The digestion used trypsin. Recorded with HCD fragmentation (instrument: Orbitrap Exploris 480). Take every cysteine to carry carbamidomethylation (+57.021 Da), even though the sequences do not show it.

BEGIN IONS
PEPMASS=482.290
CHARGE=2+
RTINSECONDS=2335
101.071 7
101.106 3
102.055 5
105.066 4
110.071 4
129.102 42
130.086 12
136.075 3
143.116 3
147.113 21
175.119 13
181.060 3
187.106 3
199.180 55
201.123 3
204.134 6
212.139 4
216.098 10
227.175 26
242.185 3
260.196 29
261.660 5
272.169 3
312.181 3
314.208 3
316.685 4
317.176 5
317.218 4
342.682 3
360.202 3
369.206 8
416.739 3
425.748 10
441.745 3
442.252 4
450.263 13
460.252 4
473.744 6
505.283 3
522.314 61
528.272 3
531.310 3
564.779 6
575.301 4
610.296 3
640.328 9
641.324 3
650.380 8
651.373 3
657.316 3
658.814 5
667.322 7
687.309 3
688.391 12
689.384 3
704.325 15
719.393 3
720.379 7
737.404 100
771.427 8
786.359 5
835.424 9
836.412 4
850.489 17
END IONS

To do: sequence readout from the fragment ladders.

The 2+ precursor ion, m/z 482.290, has neutral mass 962.565 Da.

From a start of water plus a proton (19.018), the y ions read from the C-terminal end:
y1 175.119: +156.101 = R
y2 312.181: +137.062 = H
y4 522.314: +210.133 = a gap (could be L/I + P, in either order)
y6 737.404: +215.090 = a gap (could be N + T, or Q + S, in either order)
y7 850.489: +113.085 = L/I
Mass difference, last y ion to MH+: 113.08 = L/I

The b-ion series, read from the N-terminus, with a start of 1.007 (one proton):
b2 227.175: +226.168 = tentatively L/I + L/I
b3 314.208: +87.033 = S

Between the cleavages of b 314.208 and y 522.314, by the precursor mass: 128.06 = Q

Together the steps give LLSQ(210.133 Da)HR, with each open stretch written as its mass. L is written for L/I.

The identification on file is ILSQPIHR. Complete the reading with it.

210.133 Da is PI, whose residues add up to 210.137.
The whole peptide comes to 962.566 Da, against 962.565 measured.

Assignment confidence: high, 99%
Explained peaks:
175.119,y1
312.181,y2
522.314,y4
261.660,y4 2+
737.404,y6
369.206,y6 2+
850.489,y7
425.748,y7 2+
227.175,b2
314.208,b3
505.283,y4-NH3
317.176,y5-NH3 2+
719.393,y6-H2O
720.379,y6-NH3
360.202,y6-H2O 2+
416.739,y7-H2O 2+
199.180,a2
201.123,int(LS)
216.098,int(SQ)
101.071,imm. Q
110.071,imm. H
Probable second peptide in the scan: RIEEEEKVDIGK, charge 3, m/z 482.26; its peaks: y1 147.113, y2 204.134, y3 317.218, y5 531.310, b5 657.316, b6 786.359